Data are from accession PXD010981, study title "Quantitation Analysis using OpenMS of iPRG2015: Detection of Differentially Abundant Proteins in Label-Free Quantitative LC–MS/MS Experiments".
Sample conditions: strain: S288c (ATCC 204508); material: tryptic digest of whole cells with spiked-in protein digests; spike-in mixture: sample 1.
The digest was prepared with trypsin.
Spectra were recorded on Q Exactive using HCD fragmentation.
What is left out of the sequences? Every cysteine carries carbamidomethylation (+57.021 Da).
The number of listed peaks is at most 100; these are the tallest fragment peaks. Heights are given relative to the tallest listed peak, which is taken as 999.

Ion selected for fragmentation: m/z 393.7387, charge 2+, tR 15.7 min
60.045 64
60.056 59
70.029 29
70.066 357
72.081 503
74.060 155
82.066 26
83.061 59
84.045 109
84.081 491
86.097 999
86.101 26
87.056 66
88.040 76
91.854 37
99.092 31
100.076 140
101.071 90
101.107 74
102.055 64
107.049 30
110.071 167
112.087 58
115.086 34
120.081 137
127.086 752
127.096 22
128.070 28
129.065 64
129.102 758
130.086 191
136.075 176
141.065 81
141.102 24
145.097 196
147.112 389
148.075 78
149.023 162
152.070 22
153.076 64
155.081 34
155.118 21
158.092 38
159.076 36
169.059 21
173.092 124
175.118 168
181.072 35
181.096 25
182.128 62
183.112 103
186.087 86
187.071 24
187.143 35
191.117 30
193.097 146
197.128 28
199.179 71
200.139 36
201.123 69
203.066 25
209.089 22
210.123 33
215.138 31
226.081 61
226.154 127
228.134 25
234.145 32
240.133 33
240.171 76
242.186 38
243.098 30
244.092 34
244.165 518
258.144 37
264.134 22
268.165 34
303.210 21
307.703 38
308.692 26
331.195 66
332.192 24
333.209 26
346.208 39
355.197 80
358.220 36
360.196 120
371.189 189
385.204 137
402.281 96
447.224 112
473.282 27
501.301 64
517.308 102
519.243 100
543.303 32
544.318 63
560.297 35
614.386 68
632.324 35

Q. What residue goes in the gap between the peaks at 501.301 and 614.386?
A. Subtraction gives 113.085, which matches the residue mass of leucine or isoleucine (L/I) (113.084).

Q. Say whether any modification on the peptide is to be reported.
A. Nope.

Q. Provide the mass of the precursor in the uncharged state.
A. Mass (neutral) 785.463 Da, computed as (m/z − 1.00728) × 2.

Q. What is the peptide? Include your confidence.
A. {"ATLKEPK": "95%"}

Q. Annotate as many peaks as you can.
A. {"imm. P": 70.07, "imm. T": 74.06, "imm. E-H2O": 84.05, "imm. K-NH3": 84.08, "imm. L/I": 86.10, "imm. K": 101.11, "imm. E": 102.06, "y1-H2O": 129.10, "y1-NH3": 130.09, "a2": 145.10, "y1": 147.11, "b2-H2O": 155.08, "b2": 173.09, "y2-H2O": 226.15, "y2": 244.17, "b3-H2O": 268.17, "y3-H2O": 355.20, "y6(2+)": 358.22, "y4": 501.30, "y5": 614.39}